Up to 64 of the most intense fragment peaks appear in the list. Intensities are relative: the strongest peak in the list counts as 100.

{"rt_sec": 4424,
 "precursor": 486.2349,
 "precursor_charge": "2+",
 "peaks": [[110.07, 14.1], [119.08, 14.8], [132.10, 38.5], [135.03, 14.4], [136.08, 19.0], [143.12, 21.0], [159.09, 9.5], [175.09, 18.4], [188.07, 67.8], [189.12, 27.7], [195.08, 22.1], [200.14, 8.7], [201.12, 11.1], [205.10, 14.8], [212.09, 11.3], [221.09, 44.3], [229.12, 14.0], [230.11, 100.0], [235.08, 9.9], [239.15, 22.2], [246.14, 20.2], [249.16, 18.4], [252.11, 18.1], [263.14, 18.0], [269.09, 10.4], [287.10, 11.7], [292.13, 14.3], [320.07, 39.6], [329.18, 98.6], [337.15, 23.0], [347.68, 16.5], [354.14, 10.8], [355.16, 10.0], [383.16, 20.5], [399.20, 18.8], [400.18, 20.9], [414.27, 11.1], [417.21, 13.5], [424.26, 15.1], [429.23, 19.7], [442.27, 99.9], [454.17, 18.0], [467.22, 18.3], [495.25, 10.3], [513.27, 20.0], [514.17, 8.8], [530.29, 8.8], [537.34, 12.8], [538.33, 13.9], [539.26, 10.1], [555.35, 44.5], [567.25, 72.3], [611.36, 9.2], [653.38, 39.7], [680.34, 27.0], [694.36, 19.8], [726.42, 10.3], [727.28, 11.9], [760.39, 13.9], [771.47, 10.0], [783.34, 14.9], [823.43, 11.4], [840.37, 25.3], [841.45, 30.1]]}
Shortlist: {"SHDNIICGI": "confident, 99%"}
Modified residues: none
Calculated monoisotopic mass: 970.4542 Da
Backbone bonds with an ion: 5 of 8
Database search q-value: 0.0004
Interpreted peaks:
ion	m/z
H immonium	110.07
y1	132.10
y2	189.12
y3	292.13
b4	454.17
a5	539.26
b5	567.25
b6	680.34
b7	783.34
b8	840.37

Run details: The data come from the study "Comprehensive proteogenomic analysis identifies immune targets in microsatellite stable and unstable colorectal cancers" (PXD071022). The material is from Homo sapiens. Conditions of this sample: material: primary tumor tissue (colon); clinical group: colorectal adenocarcinoma; extract: HLA class I peptides (W6/32 immunoprecipitation). Take into account that no protease digestion was applied to these peptides. The mass spectrometer was Orbitrap Ascend.